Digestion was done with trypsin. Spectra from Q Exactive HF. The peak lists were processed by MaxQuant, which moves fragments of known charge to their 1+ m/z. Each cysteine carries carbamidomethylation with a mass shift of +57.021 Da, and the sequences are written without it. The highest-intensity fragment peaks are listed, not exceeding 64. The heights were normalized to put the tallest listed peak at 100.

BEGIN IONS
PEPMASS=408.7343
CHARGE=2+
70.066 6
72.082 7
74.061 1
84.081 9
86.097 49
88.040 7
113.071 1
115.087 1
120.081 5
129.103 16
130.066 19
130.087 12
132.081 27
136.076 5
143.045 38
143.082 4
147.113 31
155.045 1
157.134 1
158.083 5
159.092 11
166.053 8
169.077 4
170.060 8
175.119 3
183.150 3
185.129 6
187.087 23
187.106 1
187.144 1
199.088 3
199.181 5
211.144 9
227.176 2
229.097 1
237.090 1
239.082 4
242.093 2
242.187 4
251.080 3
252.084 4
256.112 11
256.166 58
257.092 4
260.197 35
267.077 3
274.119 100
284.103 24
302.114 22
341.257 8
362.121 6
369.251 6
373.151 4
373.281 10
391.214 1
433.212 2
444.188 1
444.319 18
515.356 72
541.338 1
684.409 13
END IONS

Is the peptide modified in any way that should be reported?
No modifications to list.

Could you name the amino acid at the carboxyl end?
It is lysine (K).

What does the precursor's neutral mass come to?
815.454 Da, which is the difference m/z − 1.00728 multiplied by 2.

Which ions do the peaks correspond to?
147.113 y1 +K
260.197 y2 +I
373.281 y3 +L
444.319 y4 +A
515.356 y5 +A
302.114 b2 +DW
373.151 b3 +A
444.188 b4 +A
129.103 y1-H2O
130.087 y1-NH3
242.187 y2-H2O
684.409 y6-NH3
284.103 b2-H2O
88.040 a1
274.119 a2
115.087 internal AA-CO
143.082 internal AA
157.134 internal AL-CO
185.129 internal AL
199.181 internal LI-CO
227.176 internal LI
256.166 internal AAL
369.251 internal AALI
84.081 immonium K-NH3
86.097 immonium L/I
159.092 immonium W

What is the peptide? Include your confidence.
DWAALIK - almost certain

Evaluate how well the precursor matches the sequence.
Error -0.1 ppm vs. calculated m/z 408.7343.